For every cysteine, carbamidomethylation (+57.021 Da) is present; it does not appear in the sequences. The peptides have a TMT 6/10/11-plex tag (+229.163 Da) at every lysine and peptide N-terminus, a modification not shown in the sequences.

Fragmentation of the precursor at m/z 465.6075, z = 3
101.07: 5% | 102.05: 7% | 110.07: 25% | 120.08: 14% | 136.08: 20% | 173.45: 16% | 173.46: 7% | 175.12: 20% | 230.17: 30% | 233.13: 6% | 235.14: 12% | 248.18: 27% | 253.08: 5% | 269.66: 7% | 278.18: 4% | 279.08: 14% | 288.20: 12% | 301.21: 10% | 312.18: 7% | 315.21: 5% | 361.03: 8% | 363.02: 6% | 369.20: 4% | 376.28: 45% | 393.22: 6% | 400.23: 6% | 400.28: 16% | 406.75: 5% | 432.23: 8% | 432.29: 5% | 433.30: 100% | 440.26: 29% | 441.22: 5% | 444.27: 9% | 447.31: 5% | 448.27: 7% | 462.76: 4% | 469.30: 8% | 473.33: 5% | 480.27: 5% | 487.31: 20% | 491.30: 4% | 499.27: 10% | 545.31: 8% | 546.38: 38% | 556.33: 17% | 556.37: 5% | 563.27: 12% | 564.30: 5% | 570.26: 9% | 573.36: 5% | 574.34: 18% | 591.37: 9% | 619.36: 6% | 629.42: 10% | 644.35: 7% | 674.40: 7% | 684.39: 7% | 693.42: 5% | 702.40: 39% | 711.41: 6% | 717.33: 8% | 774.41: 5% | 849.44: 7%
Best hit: AVSSQM(+15.99)IGK - 99%
Formula: C54[13C]8H109N13[15N]2O18S
Calculated monoisotopic mass: 1393.8005 Da
Matched intensity: 48%
Backbone bonds with an ion: 8 of 8
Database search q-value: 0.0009
From protein: Succinate--CoA ligase [ADP-forming] subunit beta, mitochondrial (SUCLA2, Q9P2R7)
Position in protein: 130-138
What each peak is: 376.28 [y1], 433.30 [y2], 546.38 [y3], 693.42 [y4], 301.21 [b1], 400.28 [b2], 487.31 [b3], 574.34 [b4], 702.40 [b5], 849.44 [b6], 629.42 [y4-64], 469.30 [b3-18], 556.33 [b4-18], 684.39 [b5-18], 674.40 [a5], 444.27 [parent-64^3], 101.07 [immonium Q], 230.17 [whole tag]

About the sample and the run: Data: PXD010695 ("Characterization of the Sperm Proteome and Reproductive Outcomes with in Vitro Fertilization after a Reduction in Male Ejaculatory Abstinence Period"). Biological source: Homo sapiens. Sample conditions: material: sperm from semen; clinical group: normal. Peptides were produced with trypsin as the protease. Instrument and fragmentation method: Orbitrap Fusion, HCD.